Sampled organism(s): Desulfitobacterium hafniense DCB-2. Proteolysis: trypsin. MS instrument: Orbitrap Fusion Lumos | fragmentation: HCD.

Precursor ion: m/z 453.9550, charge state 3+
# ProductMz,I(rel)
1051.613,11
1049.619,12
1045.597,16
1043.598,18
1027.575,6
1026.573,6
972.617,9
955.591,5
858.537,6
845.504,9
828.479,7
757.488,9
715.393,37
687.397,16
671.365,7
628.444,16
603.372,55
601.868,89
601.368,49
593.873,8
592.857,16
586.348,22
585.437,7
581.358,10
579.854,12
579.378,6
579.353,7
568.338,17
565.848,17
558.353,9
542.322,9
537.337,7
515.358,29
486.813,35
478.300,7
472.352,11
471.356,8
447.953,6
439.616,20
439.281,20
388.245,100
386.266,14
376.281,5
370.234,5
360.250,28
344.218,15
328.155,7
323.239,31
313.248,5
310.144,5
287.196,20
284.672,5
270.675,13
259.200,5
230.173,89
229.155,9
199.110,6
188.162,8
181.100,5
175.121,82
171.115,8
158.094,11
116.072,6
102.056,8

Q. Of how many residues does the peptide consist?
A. It has 8 residues.

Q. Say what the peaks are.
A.
175.121: y1+
323.239: y3++
972.617: y6+
486.813: y6++
537.337: y7++
287.196: b1+
388.245: b2+
586.348: b4+
715.393: b5+
828.479: b6+
158.094: y1-NH3+
515.358: y2-NH3+
628.444: y3-NH3+
757.488: y4-NH3+
858.537: y5-NH3+
955.591: y6-NH3+
478.300: y6-NH3++
370.234: b2-H2O+
568.338: b4-H2O+
259.200: a1+
360.250: a2+
558.353: a4+
687.397: a5+
447.953: p-H2O+++
171.115: int TP-CO
181.100: int TP-H2O
199.110: int TP
310.144: int PTE-H2O
328.155: int PTE
471.356: int LK(+229.16)
102.056: imm(E)
230.173: tag ion

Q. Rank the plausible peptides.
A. {"(+229.16)-GTPTELK(+229.16)R": "99%"}